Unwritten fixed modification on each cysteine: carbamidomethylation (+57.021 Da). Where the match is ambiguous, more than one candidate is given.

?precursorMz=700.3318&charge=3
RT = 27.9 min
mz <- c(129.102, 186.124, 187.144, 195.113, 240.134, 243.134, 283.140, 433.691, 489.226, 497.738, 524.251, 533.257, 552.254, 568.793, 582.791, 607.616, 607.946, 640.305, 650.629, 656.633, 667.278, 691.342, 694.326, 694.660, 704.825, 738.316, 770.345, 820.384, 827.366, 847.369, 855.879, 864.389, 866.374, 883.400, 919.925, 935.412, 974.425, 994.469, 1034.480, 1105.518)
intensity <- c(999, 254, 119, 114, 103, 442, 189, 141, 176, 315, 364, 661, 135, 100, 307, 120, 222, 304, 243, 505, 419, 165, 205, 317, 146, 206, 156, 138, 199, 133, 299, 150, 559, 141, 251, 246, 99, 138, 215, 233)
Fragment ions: 691.34 (y6), 820.38 (y7), 935.41 (y8), 1034.48 (y9), 1105.52 (y10), 552.25 (b4), 667.28 (b5), 738.32 (b6), 866.37 (b7), 433.69 (b7^2), 994.47 (b8), 497.74 (b8^2), 533.26 (b9^2), 582.79 (b10^2), 640.31 (b11^2), 704.83 (b12^2), 770.35 (b13^2), 827.37 (b14^2), 855.88 (b15^2), 919.93 (b16^2), 243.13 (y2-H2O), 489.23 (b8-NH3^2), 524.25 (b9-H2O^2), 847.37 (b15-NH3^2), 694.33 (precursor-H2O^3), 694.66 (precursor-NH3^3), 186.12 (internal-GK)
Interpretation: ERHEDAQKAVDEMNGKEL
How sure: almost certain, 98%
Modified residues: none
Chemical formula: C85H139N27O33S
Theoretical neutral mass: 2097.9749 Da
Error: -0.6 ppm
Intensity explained: 70%
Order not shown by the fragments: E1-E4, E17-L18

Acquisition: Organism of origin: Homo sapiens. The sample: strain: HEK 293T; extract: chymotrypsin digest. Cleavage enzyme: chymotrypsin. The peptide ions were fragmented by HCD; the mass spectrometer was Q Exactive.